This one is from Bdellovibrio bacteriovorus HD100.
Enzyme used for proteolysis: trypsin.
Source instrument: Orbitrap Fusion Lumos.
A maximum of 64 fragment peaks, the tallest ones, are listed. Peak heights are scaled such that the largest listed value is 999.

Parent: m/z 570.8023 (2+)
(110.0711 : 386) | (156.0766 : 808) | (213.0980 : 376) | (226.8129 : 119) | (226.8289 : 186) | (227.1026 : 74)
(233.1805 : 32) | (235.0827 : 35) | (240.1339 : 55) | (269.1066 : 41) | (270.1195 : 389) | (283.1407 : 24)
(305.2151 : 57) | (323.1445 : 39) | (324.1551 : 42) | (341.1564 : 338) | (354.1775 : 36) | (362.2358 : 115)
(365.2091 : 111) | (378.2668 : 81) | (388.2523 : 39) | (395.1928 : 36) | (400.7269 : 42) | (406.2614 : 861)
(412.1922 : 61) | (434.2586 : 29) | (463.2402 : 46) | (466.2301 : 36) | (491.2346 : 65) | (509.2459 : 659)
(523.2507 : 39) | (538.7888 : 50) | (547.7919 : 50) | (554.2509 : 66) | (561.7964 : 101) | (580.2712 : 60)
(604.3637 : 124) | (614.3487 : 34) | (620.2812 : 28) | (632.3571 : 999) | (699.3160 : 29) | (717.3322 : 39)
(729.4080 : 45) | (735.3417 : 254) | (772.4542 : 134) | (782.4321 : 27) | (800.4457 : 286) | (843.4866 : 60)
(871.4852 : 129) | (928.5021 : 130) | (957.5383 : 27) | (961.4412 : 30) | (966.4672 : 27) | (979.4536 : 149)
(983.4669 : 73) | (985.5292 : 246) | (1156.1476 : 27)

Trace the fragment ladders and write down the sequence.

The precursor, m/z 570.8023 with charge state 2+, has neutral mass 1139.590 Da.

With water plus a proton (19.018) as the starting point, the y ladder from the C-terminus reads:
y1 156.0766: +137.0588 = H
y2 213.0980: +57.0214 = G
y3 270.1195: +57.0215 = G
y4 341.1564: +71.0369 = A
y5 412.1922: +71.0358 = A
y6 509.2459: +97.0537 = P
y8 735.3417: +226.0958 = possibly E + P (order not shown)
Delta mass, final y ion to intact peptide (MH+): 405.26 = T with the terminal +304.21

With a proton (1.007) as the starting point, the b ladder from the N-terminus reads:
b1 406.2614: +405.2541 = T with the terminal +304.21
b3 632.3571: +226.0957 = possibly E + P (order not shown)
b4 729.4080: +97.0509 = P
b5 800.4457: +71.0377 = A
b6 871.4852: +71.0395 = A
b7 928.5021: +57.0169 = G
b8 985.5292: +57.0271 = G
How far from the last b ion to MH+ minus water? 137.06 = H

Combined: (tmtpro)-T[226.0957]PAAGGH. These steps give only the mass of each gap.

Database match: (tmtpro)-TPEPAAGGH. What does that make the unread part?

PE accounts for the 226.0957 gap (calc. 226.095).
Peptide mass: 1139.590 Da (calculated).

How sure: 0.99
Ion assignments: 110.07 (H immonium); 156.08 (y1); 213.10 (y2); 227.10 (internal-PE); 240.13 (internal-PAA); 270.12 (y3); 305.22 (whole tag); 323.14 (y4-H2O); 324.16 (internal-PEP); 341.16 (y4); 354.18 (internal-PAAGG); 378.27 (a1); 395.19 (internal-PEPA); 406.26 (b1); 412.19 (y5); 466.23 (internal-PEPAA); 509.25 (y6); 523.25 (internal-PEPAAG); 561.80 (prec-H2O 2+); 604.36 (a3); 614.35 (b3-H2O); 620.28 (y7-H2O); 632.36 (b3); 717.33 (y8-H2O); 729.41 (b4); 735.34 (y8); 772.45 (a5); 782.43 (b5-H2O); 800.45 (b5); 843.49 (a6); 871.49 (b6); 928.50 (b7); 985.53 (b8)